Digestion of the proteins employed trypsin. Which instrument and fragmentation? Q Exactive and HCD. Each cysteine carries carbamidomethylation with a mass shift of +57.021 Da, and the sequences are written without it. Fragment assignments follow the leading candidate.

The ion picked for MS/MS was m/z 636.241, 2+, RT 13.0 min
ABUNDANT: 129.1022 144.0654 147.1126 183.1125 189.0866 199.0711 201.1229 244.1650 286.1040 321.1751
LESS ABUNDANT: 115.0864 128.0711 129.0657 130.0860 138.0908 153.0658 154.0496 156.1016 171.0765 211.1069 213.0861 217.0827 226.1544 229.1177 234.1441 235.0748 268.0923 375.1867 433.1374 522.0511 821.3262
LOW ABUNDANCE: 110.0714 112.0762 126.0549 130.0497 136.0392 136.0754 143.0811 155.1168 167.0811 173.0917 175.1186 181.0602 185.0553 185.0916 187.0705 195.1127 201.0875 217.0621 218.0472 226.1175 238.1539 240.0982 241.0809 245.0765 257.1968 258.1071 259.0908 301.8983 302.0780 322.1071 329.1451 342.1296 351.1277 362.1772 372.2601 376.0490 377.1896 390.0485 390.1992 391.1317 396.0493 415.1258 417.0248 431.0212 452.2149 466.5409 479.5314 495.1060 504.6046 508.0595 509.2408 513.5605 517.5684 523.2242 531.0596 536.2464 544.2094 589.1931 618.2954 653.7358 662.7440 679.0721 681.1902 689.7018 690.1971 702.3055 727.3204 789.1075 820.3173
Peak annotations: nothing assigned
Sequences that fit: no peptide assigned